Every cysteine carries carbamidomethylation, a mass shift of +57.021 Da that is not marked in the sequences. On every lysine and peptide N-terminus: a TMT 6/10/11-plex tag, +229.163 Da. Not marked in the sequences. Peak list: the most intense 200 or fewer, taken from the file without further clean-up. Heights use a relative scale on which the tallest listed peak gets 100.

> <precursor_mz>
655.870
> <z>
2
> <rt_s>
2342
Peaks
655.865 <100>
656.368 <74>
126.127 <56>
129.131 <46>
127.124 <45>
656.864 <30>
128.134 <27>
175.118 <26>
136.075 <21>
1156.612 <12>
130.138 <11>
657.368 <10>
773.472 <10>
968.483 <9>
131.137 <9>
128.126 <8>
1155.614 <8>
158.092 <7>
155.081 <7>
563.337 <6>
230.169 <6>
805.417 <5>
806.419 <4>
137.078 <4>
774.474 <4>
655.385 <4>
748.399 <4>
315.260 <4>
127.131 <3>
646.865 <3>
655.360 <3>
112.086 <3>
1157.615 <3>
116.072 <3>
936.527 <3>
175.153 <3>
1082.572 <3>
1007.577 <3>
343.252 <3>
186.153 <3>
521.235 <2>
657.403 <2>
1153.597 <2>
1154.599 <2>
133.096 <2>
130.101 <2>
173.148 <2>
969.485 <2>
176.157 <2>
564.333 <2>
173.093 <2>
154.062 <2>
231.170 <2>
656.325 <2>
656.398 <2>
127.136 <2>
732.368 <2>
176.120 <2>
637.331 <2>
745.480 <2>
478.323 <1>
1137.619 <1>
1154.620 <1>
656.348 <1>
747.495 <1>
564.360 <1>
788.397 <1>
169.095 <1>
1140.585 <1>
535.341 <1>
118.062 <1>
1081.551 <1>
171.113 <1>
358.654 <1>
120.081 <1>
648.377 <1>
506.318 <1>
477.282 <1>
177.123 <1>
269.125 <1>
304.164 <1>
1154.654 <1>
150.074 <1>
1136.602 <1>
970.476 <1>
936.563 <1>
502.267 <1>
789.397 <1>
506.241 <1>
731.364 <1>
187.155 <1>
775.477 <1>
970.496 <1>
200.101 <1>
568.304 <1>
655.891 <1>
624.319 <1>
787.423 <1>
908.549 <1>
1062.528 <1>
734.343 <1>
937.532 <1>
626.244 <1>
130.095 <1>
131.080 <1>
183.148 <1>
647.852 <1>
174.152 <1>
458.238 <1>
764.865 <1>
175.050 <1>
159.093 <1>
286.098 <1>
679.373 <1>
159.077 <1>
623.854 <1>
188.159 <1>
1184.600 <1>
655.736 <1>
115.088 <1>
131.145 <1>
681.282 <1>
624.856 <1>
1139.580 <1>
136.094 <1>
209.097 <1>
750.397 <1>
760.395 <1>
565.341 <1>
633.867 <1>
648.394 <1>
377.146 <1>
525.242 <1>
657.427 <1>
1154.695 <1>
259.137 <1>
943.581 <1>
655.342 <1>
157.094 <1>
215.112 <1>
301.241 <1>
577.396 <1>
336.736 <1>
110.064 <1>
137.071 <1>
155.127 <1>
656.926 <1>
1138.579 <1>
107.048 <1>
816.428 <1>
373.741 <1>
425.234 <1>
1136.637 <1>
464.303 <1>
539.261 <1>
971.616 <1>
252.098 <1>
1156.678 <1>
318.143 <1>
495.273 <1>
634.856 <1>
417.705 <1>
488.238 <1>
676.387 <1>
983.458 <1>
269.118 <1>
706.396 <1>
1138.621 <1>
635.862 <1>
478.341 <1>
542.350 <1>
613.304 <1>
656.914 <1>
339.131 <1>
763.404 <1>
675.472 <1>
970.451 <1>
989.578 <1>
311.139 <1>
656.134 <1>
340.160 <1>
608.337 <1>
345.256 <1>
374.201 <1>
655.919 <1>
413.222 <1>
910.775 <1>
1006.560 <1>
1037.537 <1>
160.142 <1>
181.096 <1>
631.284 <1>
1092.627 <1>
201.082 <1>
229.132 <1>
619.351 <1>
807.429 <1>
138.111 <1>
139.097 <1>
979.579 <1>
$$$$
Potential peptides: {"LYGPLYAER": "99%"}
Mods: only the fixed ones | Calculated mass: 1309.7233 Da | Explained intensity: 62% | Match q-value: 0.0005 | Protein match: Nucleosome assembly protein (HaLaN_06268, A0A699Z5Z9) | Location: 117-125 | Neutral mass: 1309.725 Da | Residues whose order the peaks leave open: P4-L5
What each peak is: 112.086 R-NH3 immonium | 126.127 reporter ion | 127.124 reporter ion | 127.131 reporter ion | 127.136 reporter ion | 128.126 reporter ion | 128.134 reporter ion | 129.131 reporter ion | 130.138 reporter ion | 131.137 reporter ion | 131.145 reporter ion | 136.075 Y immonium | 137.078 Y immonium iso1 | 155.081 internal GP | 158.092 y(1)-NH3 | 175.118 y(1) | 176.120 y(1) iso1 | 230.169 cleaved tag | 231.170 cleaved tag iso1 | 304.164 y(2) | 315.260 a(1) | 318.143 internal YGP | 343.252 b(1) | 478.323 a(2) | 506.318 b(2) | 521.235 y(4)-NH3 | 535.341 a(3) | 563.337 b(3) | 646.865 p-H2O²⁺ | 655.865 p²⁺ | 731.364 y(6)-NH3 | 745.480 a(5) | 748.399 y(6) | 773.472 b(5) | 774.474 b(5) iso1 | 775.477 b(5) iso2 | 787.423 y(7)-H2O | 788.397 y(7)-NH3 | 789.397 y(7)-NH3 iso1 | 805.417 y(7) | 806.419 y(7) iso1 | 807.429 y(7) iso2 | 936.527 b(6) | 937.532 b(6) iso1 | 968.483 y(8) | 969.485 y(8) iso1 | 970.496 y(8) iso2 | 979.579 a(7) | 989.578 b(7)-H2O | 1007.577 b(7) | 1136.602 b(8)

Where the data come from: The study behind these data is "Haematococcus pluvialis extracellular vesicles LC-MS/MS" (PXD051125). Recorded for this sample: organism: Haematococcus pluvialis; material: extracellular vesicles from culture medium; treatment: high light (350 µmol/m2/s) and sodium acetate (45 mM) stress; extract: exosome protein extraction kit, tryptic peptides; method: TMT labelling, HPLC fractionation, LC-MS/MS. Digestion enzyme: trypsin.